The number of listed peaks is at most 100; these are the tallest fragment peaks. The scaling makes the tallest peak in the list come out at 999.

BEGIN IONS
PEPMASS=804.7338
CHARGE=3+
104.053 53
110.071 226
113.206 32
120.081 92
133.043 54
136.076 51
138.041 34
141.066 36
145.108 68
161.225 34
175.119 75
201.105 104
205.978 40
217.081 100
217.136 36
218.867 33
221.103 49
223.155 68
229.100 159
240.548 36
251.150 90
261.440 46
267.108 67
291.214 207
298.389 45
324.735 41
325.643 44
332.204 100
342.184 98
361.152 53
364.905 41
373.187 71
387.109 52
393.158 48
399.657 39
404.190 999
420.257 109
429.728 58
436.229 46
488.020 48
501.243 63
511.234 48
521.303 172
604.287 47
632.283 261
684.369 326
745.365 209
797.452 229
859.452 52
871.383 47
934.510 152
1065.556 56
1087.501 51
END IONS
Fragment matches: [(291.214, "y1"), (420.257, "y2"), (521.303, "y3"), (684.369, "y4"), (797.452, "y5"), (934.510, "y6"), (404.190, "b3"), (501.243, "b4"), (632.283, "b5"), (745.365, "b6"), (1087.501, "b9-H2O"), (604.287, "a5"), (201.105, "internal PM-CO"), (223.155, "internal HL-CO"), (229.100, "internal PM"), (251.150, "internal HL"), (267.108, "internal EH"), (342.184, "internal PMI"), (361.152, "internal LSC[Carbamidomethyl]"), (511.234, "internal LMEH"), (104.053, "Imm-M"), (110.071, "Imm-H"), (133.043, "Imm-C(cam)"), (136.076, "Imm-Y"), (145.108, "whole tag")]
Leading candidate: [iTRAQ4plex]-SGDPMILSC[Carbamidomethyl]LMEHLYTEK[iTRAQ4plex] 99%
Modified residues: an iTRAQ 4-plex tag on the N-terminus, carbamidomethylation on C9 and an iTRAQ 4-plex tag on K18 | Molecular formula: C99[13C]6H170N24[15N]2O32S3 | Theoretical neutral mass: 2411.1779 Da | Bond coverage: 10 of 17 | Protein match: Golgi apparatus protein 1 (Glg1, Q61543) | Species: Mus musculus | Measured neutral mass: 2411.180 Da | Order taken from the database: S1-D3, L7-E12

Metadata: The sample was prepared from Mus musculus. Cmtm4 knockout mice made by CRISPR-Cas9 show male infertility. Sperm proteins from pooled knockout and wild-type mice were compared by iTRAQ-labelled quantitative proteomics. Sample conditions: material: sperm; itraq mix: Cmtm4 knockout and wild type. Protein cleavage by trypsin. The data come from Q Exactive.